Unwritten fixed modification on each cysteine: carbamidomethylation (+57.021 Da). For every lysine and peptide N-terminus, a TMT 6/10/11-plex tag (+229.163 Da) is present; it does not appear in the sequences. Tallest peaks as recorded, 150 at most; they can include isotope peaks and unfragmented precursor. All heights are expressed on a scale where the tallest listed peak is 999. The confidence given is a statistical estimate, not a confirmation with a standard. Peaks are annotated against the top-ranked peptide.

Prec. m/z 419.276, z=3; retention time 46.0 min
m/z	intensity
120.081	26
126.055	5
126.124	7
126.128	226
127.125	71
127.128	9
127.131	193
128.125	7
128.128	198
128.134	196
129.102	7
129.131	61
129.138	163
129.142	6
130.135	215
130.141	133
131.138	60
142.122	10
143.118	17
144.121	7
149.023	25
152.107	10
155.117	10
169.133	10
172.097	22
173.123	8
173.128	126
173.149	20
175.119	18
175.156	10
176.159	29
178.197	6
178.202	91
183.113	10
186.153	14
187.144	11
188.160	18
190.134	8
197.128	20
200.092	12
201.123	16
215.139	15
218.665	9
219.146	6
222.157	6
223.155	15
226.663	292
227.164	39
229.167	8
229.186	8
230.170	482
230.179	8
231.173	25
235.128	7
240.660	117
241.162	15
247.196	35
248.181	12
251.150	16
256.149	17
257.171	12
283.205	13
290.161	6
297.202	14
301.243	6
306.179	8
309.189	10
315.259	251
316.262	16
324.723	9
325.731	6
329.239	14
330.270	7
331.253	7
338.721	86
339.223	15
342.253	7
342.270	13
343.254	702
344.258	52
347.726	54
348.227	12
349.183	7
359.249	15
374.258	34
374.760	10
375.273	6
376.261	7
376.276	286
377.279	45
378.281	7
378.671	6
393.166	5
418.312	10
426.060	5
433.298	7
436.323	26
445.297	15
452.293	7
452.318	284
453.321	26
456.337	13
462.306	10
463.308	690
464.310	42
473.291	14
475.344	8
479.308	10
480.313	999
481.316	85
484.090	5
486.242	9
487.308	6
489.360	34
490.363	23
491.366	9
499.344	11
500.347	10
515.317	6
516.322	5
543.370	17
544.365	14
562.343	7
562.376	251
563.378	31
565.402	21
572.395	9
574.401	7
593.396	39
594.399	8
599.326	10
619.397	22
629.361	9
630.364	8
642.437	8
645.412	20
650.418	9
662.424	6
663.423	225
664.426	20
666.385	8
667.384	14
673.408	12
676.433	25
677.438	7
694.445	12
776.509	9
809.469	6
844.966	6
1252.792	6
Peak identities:
126.12 reporter
126.13 reporter
127.13 reporter
127.13 reporter
127.13 reporter
128.13 reporter
128.13 reporter
128.13 reporter
129.13 reporter
129.14 reporter
129.14 reporter
130.14 reporter
130.14 reporter
131.14 reporter
173.13 TV-CO internal
183.11 TV-H2O internal
187.14 IT-CO internal
197.13 IT-H2O internal
201.12 TV internal
215.14 IT internal
223.16 y2-H2O(2+)
230.17 cleaved tag
231.17 cleaved tag iso1
240.66 b2(2+)
241.16 b2(2+) iso1
251.15 HI internal
297.20 b3(2+)
315.26 a1
316.26 a1 iso1
338.72 b4-H2O(2+)
339.22 b4-H2O(2+) iso1
343.25 b1
344.26 b1 iso1
347.73 b4(2+)
348.23 b4(2+) iso1
359.25 y1-NH3
376.28 y1
377.28 y1 iso1
378.28 y1 iso2
445.30 y2-H2O
452.32 a2
453.32 a2 iso1
462.31 b2-H2O
463.31 y2
464.31 y2 iso1
480.31 b2
481.32 b2 iso1
544.37 y3-H2O
562.38 y3
563.38 y3 iso1
565.40 a3
593.40 b3
594.40 b3 iso1
645.41 y4-H2O
663.42 y4
664.43 y4 iso1
676.43 b4-H2O
677.44 b4-H2O iso1
694.45 b4
776.51 y5
Possible peptides:
#1 LHITVSK (0.99)
Elemental formula: C52[13C]8H104N12[15N]2O14
Share of listed intensity explained: 83%
Backbone bonds with an ion: 6 of 6
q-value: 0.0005
Protein match: Ras-related GTP-binding protein C (Rragc, Q99K70)
Organism: Mus musculus
Observed mass: 1254.806 Da
Residues whose order the peaks leave open: none

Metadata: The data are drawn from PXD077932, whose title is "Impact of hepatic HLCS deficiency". The sample is from Mus musculus. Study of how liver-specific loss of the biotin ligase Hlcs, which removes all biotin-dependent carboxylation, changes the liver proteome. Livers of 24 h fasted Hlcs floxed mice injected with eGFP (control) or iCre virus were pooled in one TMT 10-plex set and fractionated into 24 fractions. Sample conditions: run type: fraction series; material: liver; genotype: Hlcs floxed; time: 24 h fasted; tmt mix: eGFP-injected control and iCre-injected Hlcs liver knockout; fraction: 12. Peptides were produced with trypsin as the protease. For these measurements the instrument was Orbitrap Fusion Lumos and fragmentation was done by HCD.